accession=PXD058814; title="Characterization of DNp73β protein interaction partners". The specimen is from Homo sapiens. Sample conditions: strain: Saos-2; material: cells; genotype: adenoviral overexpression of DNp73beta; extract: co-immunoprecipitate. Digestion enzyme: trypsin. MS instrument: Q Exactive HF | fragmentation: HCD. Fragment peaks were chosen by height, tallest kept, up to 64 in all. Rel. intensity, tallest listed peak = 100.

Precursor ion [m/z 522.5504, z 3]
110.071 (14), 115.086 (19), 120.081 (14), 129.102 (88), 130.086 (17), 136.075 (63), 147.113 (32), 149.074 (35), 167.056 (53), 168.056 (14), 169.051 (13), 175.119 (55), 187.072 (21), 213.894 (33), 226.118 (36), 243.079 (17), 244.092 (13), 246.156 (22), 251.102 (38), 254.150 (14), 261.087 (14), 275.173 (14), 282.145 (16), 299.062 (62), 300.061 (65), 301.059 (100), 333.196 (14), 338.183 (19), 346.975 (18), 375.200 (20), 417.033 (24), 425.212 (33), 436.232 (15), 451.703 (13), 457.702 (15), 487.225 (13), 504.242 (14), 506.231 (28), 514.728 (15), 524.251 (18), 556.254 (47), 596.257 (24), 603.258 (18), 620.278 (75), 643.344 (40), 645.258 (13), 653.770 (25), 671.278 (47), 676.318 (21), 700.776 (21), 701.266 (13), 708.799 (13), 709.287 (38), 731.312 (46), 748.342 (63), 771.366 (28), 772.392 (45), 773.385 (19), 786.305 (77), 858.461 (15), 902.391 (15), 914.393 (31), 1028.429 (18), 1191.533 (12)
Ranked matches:
1. MQDYNKDDMSYR (high, 99%)
Mods: none
Precursor mass error: +0.5 ppm
Protein: LIM domain only protein 7 (LMO7, Q8WWI1)
Species: Homo sapiens
Measured neutral mass: 1564.629 Da
Residues whose order the peaks leave open: M1-Q2
Labelled peaks: 136.075 -> imm(Y) | 175.119 -> y1 | 243.079 -> b2-NH3 | 338.183 -> y2 | 425.212 -> y3 | 457.702 -> y7++ | 514.728 -> y8++ | 556.254 -> y4 | 596.257 -> y9++ | 645.258 -> y10-NH3++ | 653.770 -> y10++ | 671.278 -> y5 | 708.799 -> y11-H2O++ | 709.287 -> y11-NH3++ | 786.305 -> y6 | 914.393 -> y7 | 1028.429 -> y8